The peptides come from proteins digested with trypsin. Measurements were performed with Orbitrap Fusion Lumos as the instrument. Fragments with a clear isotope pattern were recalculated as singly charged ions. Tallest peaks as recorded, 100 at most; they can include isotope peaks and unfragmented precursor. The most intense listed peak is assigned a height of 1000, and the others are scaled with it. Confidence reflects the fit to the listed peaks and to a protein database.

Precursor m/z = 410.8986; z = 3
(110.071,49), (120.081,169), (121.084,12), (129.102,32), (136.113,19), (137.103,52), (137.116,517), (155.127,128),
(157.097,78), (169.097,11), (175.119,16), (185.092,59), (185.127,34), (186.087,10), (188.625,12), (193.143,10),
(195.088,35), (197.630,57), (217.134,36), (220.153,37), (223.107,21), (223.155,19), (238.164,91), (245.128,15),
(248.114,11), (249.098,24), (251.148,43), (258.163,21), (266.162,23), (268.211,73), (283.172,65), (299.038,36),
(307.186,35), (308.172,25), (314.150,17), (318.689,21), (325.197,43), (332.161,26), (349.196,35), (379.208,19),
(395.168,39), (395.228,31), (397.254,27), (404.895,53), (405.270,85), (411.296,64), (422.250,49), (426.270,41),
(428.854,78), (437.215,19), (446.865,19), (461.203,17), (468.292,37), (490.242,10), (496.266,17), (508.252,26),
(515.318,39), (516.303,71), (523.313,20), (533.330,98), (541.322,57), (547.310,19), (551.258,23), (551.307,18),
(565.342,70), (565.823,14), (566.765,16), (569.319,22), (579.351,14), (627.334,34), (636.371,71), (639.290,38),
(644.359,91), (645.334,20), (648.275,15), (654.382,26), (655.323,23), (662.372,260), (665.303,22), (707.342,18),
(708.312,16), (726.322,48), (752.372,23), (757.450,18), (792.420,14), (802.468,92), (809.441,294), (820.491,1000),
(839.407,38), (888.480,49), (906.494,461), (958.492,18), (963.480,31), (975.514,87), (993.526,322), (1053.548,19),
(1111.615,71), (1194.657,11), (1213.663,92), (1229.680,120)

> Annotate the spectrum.
y1: 155.127
y2: 268.211
y3: 405.270
y4: 533.330
y5: 662.372
y6: 809.441
y7: 906.494
y8: 993.526
b2: 238.164
b3: 325.197
b4: 422.250
b5: 569.319
b8: 963.480
y1-H2O: 137.116
y4-H2O: 515.318
y4-NH3: 516.303
y5-H2O: 644.359
y6-NH3: 792.420
y7-H2O: 888.480
y8-H2O: 975.514
y9-H2O: 1111.615
b2-H2O: 220.153
b3-H2O: 307.186
b3-NH3: 308.172
b5-H2O: 551.307
a5: 541.322
p-H2O+++: 404.895
int SP-CO: 157.097
int SP: 185.092
int PF-CO: 217.134
int PF: 245.128
int SPF-H2O: 314.150
int SPF: 332.161
int QHI: 379.208
int EQH: 395.168
int SPFE: 461.203
int EQHI: 508.252
int PFEQH: 639.290
int PFEQHI: 752.372
imm H: 110.071
imm F: 120.081
imm F M+1: 121.084

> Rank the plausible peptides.
- TK(+8.01)SPFEQHIK(+8.01) - 99%

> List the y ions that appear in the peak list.
y1, y2, y3, y4, y5, y6, y7 and y8.

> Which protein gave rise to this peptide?
Protein FAM3C (FAM3C, Q92520), residues 192 to 201.

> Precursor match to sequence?
The m/z should be 410.8986 in theory, so the error is 0.0 ppm.